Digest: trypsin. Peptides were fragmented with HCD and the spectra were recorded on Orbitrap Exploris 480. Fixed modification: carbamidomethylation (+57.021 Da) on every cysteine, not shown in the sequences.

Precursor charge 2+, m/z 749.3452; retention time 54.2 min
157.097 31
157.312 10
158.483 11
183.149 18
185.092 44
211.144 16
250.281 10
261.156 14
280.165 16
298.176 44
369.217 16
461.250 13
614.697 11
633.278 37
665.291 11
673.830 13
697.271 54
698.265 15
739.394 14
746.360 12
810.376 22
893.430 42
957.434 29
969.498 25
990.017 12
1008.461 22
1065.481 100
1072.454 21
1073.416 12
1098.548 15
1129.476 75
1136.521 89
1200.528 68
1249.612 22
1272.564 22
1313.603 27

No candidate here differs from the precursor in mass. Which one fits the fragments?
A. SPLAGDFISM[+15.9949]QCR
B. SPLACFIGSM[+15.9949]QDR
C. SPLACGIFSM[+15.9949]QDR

SPLAGDFISM[+15.9949]QCR, option A. b and y ions matched to peaks: 9 for A, 6 for B and 6 for C.

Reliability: 0.99
Fragment ions: 157.097 = a2, 183.149 = internal PL-CO, 185.092 = b2, 211.144 = internal PL, 280.165 = b3-H2O, 298.176 = b3, 369.217 = b4, 633.278 = y5-CH4SO, 697.271 = y5, 746.360 = y6-CH4SO, 893.430 = y7-CH4SO, 957.434 = y7, 1008.461 = y8-CH4SO, 1065.481 = y9-CH4SO, 1072.454 = y8, 1129.476 = y9, 1136.521 = y10-CH4SO, 1200.528 = y10, 1313.603 = y11